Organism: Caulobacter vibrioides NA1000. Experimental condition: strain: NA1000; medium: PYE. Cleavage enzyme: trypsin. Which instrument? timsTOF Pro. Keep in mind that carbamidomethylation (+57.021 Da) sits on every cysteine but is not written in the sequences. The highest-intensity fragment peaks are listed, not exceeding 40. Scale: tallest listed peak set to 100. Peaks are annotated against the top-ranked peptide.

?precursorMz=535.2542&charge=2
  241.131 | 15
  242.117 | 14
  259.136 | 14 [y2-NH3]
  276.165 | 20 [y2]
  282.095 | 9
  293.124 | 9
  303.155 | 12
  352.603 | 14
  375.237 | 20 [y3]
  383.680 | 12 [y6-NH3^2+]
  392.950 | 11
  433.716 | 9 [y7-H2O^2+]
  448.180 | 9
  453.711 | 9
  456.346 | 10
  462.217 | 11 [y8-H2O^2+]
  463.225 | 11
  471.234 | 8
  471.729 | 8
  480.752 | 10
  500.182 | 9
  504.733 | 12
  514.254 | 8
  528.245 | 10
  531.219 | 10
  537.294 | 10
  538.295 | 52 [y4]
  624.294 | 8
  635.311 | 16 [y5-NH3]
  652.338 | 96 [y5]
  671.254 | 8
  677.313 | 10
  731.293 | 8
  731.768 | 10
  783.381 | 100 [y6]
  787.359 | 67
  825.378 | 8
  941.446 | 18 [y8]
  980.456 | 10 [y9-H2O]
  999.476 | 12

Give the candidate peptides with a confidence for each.
AGGTMNYVTR
Reliability: 0.99
Also possible: none

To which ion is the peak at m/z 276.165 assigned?
That peak, m/z 276.165, is y2: the last 2 residues (TR), charge 1+.

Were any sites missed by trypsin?
No.